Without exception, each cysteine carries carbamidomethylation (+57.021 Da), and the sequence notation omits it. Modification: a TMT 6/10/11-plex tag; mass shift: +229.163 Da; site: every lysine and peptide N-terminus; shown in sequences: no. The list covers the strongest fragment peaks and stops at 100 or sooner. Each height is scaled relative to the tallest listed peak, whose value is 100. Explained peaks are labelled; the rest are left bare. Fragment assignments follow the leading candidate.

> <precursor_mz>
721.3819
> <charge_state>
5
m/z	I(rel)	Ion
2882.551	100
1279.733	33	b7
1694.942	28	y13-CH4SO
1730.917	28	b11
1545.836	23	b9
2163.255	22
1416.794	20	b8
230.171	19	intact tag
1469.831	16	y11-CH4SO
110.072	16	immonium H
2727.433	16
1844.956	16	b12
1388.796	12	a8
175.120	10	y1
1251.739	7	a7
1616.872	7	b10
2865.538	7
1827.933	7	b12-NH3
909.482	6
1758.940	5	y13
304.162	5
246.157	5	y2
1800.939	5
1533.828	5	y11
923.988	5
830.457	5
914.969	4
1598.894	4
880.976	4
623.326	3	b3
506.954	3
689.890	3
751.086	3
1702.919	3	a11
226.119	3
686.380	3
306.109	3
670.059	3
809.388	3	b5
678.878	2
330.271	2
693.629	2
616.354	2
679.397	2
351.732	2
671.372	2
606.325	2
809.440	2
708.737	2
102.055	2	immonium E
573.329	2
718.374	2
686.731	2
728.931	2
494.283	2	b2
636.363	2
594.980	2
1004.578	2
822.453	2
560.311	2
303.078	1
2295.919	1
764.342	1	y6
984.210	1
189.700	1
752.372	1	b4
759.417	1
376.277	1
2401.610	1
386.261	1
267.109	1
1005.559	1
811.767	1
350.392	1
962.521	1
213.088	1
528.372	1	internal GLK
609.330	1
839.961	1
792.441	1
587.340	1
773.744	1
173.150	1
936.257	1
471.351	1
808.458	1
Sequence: TYEEGLKHEANNPQLKEGLQNM[Oxidation]EAR
P(correct): 0.99
Elemental formula: C146[13C]12H255N40[15N]3O50S; Calculated mass: 3601.8767 Da; Explained intensity: 51%; Bond coverage: 14 of 24; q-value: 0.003; From protein: Stress-induced-phosphoprotein 1 (STIP1, P31948); Order not fixed by the main ion series: T1-Y2, L6-K7, P13-Q14, L15-L19, Q20-E23

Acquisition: This one is from Homo sapiens. The sample: strain: iPSC line with NKX2-1 GFP and SFTPC tdTomato reporters; material: iPSC-derived alveolar epithelial type 2 cells; genotype: doxycycline-inducible KRAS G12D in AAVS1; extract: whole proteome; tmt mix: doxycycline vs vehicle. Proteins were digested with trypsin. The spectra were recorded on Q Exactive HF-X. Processing: isotope clusters collapsed and converted to charge 1; other peaks left as measured.